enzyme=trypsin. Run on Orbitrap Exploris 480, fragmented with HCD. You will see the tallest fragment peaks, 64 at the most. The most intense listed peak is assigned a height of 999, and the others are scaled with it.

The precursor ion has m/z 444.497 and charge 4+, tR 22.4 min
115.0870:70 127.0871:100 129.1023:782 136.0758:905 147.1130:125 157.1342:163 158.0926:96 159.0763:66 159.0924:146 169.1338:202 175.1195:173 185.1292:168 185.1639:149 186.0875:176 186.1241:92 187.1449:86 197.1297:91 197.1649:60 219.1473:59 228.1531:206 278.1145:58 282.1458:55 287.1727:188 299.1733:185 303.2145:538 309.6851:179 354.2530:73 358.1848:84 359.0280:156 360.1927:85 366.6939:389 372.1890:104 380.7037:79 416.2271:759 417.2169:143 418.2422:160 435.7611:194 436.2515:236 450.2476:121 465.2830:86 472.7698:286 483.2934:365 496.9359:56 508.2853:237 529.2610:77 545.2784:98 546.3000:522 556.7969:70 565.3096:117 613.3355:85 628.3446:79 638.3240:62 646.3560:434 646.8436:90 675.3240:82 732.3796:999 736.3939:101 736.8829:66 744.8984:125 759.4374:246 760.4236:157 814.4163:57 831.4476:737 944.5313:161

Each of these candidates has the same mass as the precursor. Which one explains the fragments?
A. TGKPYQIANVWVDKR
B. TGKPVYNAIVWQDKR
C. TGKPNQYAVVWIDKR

Option B. b and y ions with a match: 8 for A, 20 for B and 8 for C.

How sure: 0.99
Marked peaks: 136.0758 imm(Y), 157.1342 internal AI-CO, 158.0926 y1-NH3, 159.0763 b2, 159.0924 imm(W), 169.1338 internal PV-CO, 175.1195 y1, 185.1292 internal AI, 186.0875 internal NA, 186.1241 internal GK, 197.1297 internal PV, 278.1145 internal YN, 287.1727 b3, 299.1733 internal NAI, 303.2145 y2, 358.1848 y5-NH3^2, 360.1927 internal PVY, 366.6939 y5^2, 372.1890 b7-NH3^2, 380.7037 b7^2, 416.2271 b8^2, 418.2422 y3, 465.2830 b5-H2O, 472.7698 b9^2, 483.2934 b5, 496.9359 y12^3, 508.2853 y8^2, 546.3000 y4, 556.7969 y9-NH3^2, 565.3096 y9^2, 628.3446 b6-H2O, 638.3240 y10-NH3^2, 646.3560 b6, 646.8436 y10^2, 732.3796 y5, 736.3939 y12-NH3^2, 736.8829 b13^2, 744.8984 y12^2, 814.4163 b8-NH3, 944.5313 b9